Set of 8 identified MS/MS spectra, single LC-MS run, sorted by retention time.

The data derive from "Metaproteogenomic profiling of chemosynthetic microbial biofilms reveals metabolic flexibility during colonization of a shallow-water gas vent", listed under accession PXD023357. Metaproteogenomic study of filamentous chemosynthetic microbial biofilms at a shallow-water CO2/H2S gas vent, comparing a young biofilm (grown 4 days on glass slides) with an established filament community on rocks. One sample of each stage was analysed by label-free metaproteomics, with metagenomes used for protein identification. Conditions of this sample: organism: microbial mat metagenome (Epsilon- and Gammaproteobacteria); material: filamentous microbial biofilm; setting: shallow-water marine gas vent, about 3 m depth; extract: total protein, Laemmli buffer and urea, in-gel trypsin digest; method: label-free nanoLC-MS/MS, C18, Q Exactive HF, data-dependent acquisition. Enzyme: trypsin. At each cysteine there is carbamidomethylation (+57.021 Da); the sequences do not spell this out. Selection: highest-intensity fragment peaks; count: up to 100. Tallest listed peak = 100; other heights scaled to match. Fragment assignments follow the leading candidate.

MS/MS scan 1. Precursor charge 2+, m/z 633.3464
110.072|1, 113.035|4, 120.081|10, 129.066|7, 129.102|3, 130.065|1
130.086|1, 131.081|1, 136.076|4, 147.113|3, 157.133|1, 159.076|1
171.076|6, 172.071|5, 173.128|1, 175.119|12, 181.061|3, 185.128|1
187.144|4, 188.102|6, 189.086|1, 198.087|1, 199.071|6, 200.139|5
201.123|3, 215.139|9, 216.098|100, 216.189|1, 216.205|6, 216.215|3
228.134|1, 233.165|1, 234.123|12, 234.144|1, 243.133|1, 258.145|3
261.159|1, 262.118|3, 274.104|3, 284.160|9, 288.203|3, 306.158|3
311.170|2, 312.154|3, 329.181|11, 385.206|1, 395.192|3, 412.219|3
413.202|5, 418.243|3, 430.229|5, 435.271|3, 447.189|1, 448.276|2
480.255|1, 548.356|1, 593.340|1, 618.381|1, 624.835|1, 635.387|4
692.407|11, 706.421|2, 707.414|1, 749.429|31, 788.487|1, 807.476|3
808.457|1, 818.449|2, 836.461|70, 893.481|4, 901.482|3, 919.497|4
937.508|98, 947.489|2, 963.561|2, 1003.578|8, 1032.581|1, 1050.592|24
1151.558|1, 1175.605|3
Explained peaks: 120.081: imm(F), 171.076: internal TS-H2O, 173.128: internal SI-CO, 175.119: y1, 187.144: internal IT-CO, 188.102: a2, 189.086: internal TS, 198.087: b2-H2O, 199.071: b2-NH3, 200.139: internal NI-CO, 201.123: internal SI, 215.139: internal IT, 216.098: b2, 228.134: internal NI, 233.165: internal IF-CO, 258.145: internal GSI, 261.159: internal IF, 288.203: y2, 311.170: b3-H2O, 312.154: b3-NH3, 329.181: b3, 412.219: b4-H2O, 413.202: b4-NH3, 418.243: y3-NH3, 430.229: b4, 435.271: y3, 548.356: y4, 624.835: prec-NH3^2, 635.387: y5, 692.407: y6, 749.429: y7, 818.449: y8-H2O, 836.461: y8, 919.497: y9-H2O, 937.508: y9, 1032.581: y10-H2O, 1050.592: y10
ID: TNITSGGSIFLR
Reliability: firm, 99%
Matched intensity: 79%

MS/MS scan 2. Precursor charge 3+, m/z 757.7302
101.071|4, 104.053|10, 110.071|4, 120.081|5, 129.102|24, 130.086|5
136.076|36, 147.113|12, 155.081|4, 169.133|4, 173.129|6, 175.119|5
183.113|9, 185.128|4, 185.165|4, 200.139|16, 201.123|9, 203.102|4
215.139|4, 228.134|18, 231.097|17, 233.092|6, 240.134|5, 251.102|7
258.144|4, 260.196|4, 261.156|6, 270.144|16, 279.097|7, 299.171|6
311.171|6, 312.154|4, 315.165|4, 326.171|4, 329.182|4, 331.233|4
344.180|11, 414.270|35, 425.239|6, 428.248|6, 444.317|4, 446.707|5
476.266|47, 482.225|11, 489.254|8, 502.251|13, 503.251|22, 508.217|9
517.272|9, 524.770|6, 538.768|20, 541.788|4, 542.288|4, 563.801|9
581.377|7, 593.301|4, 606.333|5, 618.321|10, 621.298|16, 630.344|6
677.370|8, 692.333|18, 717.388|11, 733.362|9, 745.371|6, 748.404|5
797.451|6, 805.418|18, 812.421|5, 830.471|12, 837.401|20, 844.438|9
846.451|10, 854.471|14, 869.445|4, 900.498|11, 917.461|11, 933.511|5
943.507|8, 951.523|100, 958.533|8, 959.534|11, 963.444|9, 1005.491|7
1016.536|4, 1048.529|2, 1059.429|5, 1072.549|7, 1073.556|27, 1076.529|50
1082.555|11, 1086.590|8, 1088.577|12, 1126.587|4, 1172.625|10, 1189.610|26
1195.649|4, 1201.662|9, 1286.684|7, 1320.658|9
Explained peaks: 104.053: imm(M), 110.071: imm(H), 129.102: y1-H2O, 130.086: y1-NH3, 147.113: y1, 155.081: internal PG, 185.128: internal AL, 200.139: a2, 228.134: b2, 240.134: internal PAA, 260.196: y2, 299.171: b3, 331.233: y3, 444.317: y4, 476.266: y9^2, 503.251: b10^2, 508.217: internal PGSEH, 538.768: b11^2, 541.788: y10^2, 542.288: y10^2 M+1, 581.377: y5, 606.333: b6, 621.298: internal PGSEHL, 677.370: b7, 797.451: y7, 837.401: b8, 854.471: y8, 933.511: y9-H2O, 951.523: y9, 1005.491: b10, 1048.529: a11, 1076.529: b11, 1082.555: y10, 1189.610: b12, 1195.649: y11, 1320.658: b13
ID: INAVAHACPAALMPGSEHLALK
Reliability: firm, 99%
Matched intensity: 48%

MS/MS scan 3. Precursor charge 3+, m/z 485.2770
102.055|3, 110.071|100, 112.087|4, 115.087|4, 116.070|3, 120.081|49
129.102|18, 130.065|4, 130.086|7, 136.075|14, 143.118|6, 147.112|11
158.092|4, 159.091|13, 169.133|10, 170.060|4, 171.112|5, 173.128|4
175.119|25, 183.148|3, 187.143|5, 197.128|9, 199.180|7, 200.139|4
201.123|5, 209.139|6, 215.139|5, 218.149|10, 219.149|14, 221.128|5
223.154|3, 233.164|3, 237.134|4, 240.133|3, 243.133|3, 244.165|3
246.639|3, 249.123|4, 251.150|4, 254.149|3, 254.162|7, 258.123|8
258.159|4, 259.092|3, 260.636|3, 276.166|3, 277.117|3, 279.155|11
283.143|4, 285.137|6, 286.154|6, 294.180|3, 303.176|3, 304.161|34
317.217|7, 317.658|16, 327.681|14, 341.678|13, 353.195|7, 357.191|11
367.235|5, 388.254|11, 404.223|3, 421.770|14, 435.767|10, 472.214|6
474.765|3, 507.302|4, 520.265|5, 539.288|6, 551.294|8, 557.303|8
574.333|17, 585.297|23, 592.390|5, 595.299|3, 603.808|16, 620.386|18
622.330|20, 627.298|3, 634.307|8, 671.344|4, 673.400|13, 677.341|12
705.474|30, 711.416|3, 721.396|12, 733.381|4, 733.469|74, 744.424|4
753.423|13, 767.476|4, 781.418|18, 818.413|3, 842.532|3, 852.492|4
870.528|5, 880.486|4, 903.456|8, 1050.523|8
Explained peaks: 102.055: imm(E), 112.087: imm(R-NH3), 129.102: y1-H2O, 130.086: y1-NH3, 147.112: y1, 159.091: imm(W), 200.139: y2-H2O, 201.123: y2-NH3, 218.149: y2, 279.155: y5-NH3^2, 317.217: y3, 341.678: b6^2, 388.254: y4, 472.214: b4, 557.303: y5-NH3, 574.333: y5, 585.297: b5, 673.400: y6, 753.423: a7, 781.418: b7, 852.492: y8-NH3, 880.486: b8
ID: ADRELPVVWAVAK
Reliability: firm, 99%
Matched intensity: 23%

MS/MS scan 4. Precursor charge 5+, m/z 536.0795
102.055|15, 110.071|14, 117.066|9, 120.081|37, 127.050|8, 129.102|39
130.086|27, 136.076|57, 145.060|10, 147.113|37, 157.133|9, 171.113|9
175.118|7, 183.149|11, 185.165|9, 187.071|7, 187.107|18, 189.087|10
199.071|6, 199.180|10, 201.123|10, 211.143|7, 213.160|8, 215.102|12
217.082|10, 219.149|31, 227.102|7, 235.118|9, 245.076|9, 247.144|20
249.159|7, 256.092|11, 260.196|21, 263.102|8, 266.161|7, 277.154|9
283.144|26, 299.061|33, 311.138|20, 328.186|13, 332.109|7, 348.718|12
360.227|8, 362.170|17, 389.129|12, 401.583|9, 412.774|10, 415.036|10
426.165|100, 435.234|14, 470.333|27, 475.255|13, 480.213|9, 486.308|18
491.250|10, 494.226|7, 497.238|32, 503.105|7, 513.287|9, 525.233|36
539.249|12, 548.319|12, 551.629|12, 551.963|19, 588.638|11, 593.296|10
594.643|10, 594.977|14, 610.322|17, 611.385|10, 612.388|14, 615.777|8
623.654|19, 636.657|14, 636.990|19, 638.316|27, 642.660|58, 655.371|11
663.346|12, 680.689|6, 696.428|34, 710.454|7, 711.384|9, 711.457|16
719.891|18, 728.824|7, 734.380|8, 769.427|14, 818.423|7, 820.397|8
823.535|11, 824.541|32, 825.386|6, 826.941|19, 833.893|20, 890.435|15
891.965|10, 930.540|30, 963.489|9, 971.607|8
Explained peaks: 102.055: imm(E), 110.071: imm(H), 117.066: internal GS-CO, 120.081: imm(F), 127.050: internal GS-H2O, 129.102: y1-H2O, 130.086: y1-NH3, 136.076: imm(Y), 145.060: internal GS, 147.113: y1, 171.113: internal IG, 183.149: internal PI-CO, 185.165: internal VL-CO, 187.107: internal DV-CO, 189.087: internal SE-CO, 199.071: internal SE-H2O, 211.143: internal PI, 213.160: internal VL, 215.102: internal DV, 217.082: internal SE, 227.102: internal PE, 235.118: internal PH, 245.076: internal ED, 260.196: y2, 263.102: internal FD, 266.161: internal HK, 283.144: a2, 311.138: b2, 328.186: internal DVL, 332.109: internal SED, 348.718: y6^2, 362.170: internal FDV, 389.129: internal GSED, 426.165: b3, 470.333: y4, 475.255: internal FDVL, 497.238: a4, 513.287: y13^3, 525.233: b4, 551.629: y14^3, 551.963: y14^3 M+1, 594.643: y15^3, 594.977: y15^3 M+1, 610.322: a5, 623.654: y16^3, 638.316: b5, 642.660: y17^3, 655.371: y11^2, 696.428: y6, 711.384: y12-NH3^2, 719.891: y12^2, 769.427: y13^2, 818.423: y14-NH3^2, 826.941: y14^2, 930.540: y8, 963.489: y17^2
ID: YFDVLIGSEDVENHKPHPEPIIK
Reliability: firm, 99%
Matched intensity: 67%

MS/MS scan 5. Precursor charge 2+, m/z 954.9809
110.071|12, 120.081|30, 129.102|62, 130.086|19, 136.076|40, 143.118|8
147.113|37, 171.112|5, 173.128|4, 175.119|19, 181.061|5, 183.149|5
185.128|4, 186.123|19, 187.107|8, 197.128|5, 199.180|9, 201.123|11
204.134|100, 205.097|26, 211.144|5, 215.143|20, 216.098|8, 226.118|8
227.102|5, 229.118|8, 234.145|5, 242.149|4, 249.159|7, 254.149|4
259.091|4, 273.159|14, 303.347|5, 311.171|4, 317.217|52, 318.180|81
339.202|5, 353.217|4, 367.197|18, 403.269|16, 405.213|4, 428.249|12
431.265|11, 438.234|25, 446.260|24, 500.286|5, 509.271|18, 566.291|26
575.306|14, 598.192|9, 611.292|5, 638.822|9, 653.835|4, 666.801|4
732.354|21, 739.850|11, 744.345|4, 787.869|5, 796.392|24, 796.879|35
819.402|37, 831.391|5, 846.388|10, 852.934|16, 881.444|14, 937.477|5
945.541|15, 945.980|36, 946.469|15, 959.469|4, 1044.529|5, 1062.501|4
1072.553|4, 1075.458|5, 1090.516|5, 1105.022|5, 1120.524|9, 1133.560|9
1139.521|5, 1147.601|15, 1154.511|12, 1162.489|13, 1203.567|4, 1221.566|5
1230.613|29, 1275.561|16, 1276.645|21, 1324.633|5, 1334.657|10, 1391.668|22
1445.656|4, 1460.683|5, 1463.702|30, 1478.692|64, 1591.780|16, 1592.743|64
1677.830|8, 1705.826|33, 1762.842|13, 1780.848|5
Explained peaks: 120.081: imm(F), 129.102: y1-H2O, 130.086: y1-NH3, 143.118: internal GL-CO, 147.113: y1, 171.112: internal GL, 173.128: internal LS-CO, 186.123: y2-H2O, 187.107: y2-NH3, 201.123: internal LS, 204.134: y2, 205.097: b2, 259.091: internal EE, 317.217: y3, 318.180: b3, 403.269: a4, 428.249: y4-H2O, 431.265: b4, 446.260: y4, 500.286: b5-H2O, 575.306: y5, 611.292: b11^2, 638.822: y11^2, 732.354: b13^2, 739.850: y13^2, 787.869: b14-H2O^2, 796.392: y14^2, 796.879: b14^2, 831.391: b8-H2O, 852.934: y15^2, 881.444: y16^2, 945.541: y8, 945.980: prec-H2O^2, 946.469: prec-NH3^2, 1120.524: b10, 1147.601: y10, 1203.567: b11-H2O, 1221.566: b11, 1276.645: y11, 1334.657: b12, 1391.668: y12, 1460.683: y13-H2O, 1463.702: b13, 1478.692: y13, 1591.780: y14, 1592.743: b14, 1677.830: a15, 1705.826: b15, 1762.842: b16
ID: FGLLSDESDRTLEEIGK
Reliability: firm, 99%
Matched intensity: 68%

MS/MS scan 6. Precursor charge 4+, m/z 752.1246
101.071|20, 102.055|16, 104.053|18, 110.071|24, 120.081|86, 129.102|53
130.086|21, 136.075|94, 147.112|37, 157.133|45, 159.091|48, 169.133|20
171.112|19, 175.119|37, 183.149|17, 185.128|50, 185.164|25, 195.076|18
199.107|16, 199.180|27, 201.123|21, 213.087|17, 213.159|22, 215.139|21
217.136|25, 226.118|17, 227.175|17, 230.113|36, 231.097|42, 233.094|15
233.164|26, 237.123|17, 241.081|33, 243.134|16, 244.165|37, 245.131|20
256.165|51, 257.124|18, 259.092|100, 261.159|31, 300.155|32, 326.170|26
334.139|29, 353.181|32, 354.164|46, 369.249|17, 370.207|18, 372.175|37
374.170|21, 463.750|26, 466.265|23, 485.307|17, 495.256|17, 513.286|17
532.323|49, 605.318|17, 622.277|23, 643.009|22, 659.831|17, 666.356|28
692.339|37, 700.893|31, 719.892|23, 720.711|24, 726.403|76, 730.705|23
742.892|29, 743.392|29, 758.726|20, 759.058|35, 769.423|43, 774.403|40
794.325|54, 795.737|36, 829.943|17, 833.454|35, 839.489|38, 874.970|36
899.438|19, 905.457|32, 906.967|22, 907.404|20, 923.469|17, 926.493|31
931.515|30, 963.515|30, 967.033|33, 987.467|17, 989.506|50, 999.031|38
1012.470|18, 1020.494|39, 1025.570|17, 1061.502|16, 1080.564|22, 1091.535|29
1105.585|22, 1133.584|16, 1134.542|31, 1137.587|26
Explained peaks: 101.071: imm(Q), 102.055: a1, 104.053: imm(M), 110.071: imm(H), 120.081: imm(F), 136.075: imm(Y), 175.119: y1, 231.097: a2, 241.081: b2-H2O, 259.092: b2, 354.164: b3-H2O, 372.175: b3, 513.286: y13^3, 666.356: y17^3, 700.893: y12^2, 720.711: y18^3, 758.726: y19^3, 759.058: y19^3 M+1, 769.423: y13^2, 833.454: y14^2, 874.970: y15-CH4SO^2, 906.967: y15^2, 931.515: y16-CH4SO^2, 963.515: y16^2, 967.033: y17-CH4SO^2, 999.031: y17^2, 1080.564: y18^2, 1105.585: y19-CH4SO^2, 1137.587: y19^2
ID: EEIMTQNYALM(ox)QHFVLVTQGMRPPR
Reliability: good, 90%
Matched intensity: 35%

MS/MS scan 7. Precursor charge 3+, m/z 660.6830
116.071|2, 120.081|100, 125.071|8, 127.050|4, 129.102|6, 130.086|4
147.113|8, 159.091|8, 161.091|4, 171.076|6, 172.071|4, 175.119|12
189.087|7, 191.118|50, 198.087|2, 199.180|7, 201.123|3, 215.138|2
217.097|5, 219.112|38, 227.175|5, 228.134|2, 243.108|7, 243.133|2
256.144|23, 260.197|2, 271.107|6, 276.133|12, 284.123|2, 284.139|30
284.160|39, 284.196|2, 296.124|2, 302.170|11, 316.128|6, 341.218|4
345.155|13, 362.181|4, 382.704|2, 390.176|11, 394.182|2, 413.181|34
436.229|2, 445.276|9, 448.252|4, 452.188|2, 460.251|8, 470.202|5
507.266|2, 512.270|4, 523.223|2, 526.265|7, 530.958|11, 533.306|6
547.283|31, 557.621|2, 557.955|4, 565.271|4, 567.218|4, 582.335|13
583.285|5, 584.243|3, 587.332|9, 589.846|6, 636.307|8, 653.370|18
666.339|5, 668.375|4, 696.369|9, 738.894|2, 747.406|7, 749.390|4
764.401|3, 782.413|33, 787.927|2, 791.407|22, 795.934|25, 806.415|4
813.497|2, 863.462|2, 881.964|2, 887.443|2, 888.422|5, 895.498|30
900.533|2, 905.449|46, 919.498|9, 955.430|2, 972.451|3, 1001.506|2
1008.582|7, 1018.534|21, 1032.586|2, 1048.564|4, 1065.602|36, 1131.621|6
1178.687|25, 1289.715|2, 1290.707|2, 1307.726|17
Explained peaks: 120.081: imm(F), 129.102: y1-H2O, 130.086: y1-NH3, 147.113: y1, 159.091: imm(W), 172.071: internal GN, 191.118: a2, 199.180: internal LI-CO, 215.138: internal EL-CO, 219.112: b2, 227.175: internal LI, 243.108: internal AGN, 243.133: internal EL, 256.144: internal PW-CO, 260.197: y2, 276.133: b3, 284.139: internal PW, 284.196: internal LGL, 316.128: internal WE, 362.181: a4, 382.704: y7-H2O^2, 390.176: b4, 394.182: internal AHNA, 413.181: internal PWE, 436.229: internal HNAL, 445.276: y4, 448.252: y8^2, 452.188: internal EAHN, 470.202: b5-NH3, 526.265: internal PWEL, 533.306: y10^2, 582.335: y5, 583.285: internal PWELG, 589.846: y11^2, 653.370: y6, 696.369: internal PWELGL, 738.894: y13-NH3^2, 747.406: y13^2, 764.401: y7-H2O, 782.413: y7, 795.934: y14^2, 895.498: y8, 955.430: b9-NH3, 972.451: b9, 1008.582: y9, 1065.602: y10, 1178.687: y11, 1289.715: y12-H2O, 1290.707: y12-NH3, 1307.726: y12
ID: FAGNPWELGLIEAHNALK
Reliability: firm, 99%
Matched intensity: 64%

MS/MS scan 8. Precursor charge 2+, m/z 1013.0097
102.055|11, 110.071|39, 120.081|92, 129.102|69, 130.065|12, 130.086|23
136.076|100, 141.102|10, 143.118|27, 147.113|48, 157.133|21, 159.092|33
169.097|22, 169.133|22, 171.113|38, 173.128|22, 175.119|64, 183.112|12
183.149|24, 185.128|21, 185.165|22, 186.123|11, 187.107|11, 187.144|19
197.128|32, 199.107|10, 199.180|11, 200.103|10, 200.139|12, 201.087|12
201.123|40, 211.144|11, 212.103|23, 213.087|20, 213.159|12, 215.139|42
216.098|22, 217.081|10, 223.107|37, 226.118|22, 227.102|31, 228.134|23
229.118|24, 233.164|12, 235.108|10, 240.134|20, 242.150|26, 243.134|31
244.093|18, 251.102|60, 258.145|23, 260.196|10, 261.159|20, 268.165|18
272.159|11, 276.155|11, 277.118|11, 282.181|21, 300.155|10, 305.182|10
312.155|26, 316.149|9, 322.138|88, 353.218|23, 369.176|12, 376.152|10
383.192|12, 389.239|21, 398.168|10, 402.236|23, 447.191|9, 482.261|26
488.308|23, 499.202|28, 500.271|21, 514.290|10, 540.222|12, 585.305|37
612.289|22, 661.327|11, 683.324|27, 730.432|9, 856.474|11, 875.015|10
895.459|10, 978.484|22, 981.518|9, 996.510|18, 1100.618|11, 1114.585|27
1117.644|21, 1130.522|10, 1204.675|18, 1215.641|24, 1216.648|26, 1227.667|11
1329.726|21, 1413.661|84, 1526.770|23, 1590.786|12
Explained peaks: 102.055: imm(E), 129.102: y1-H2O, 130.086: y1-NH3, 136.076: imm(Y), 147.113: y1, 223.107: a2, 242.150: internal AAV, 251.102: b2, 258.145: y2-H2O, 276.155: y2, 300.155: internal AID, 322.138: b3, 376.152: internal IDM(ox), 389.239: y3, 447.191: internal AIDM(ox), 488.308: y4, 730.432: y6, 1100.618: y10, 1215.641: y11, 1216.648: y11 M+1, 1590.786: y14
ID: SYAIDM(ox)LDEAAVLEVIEK
Reliability: firm, 99%
Matched intensity: 28%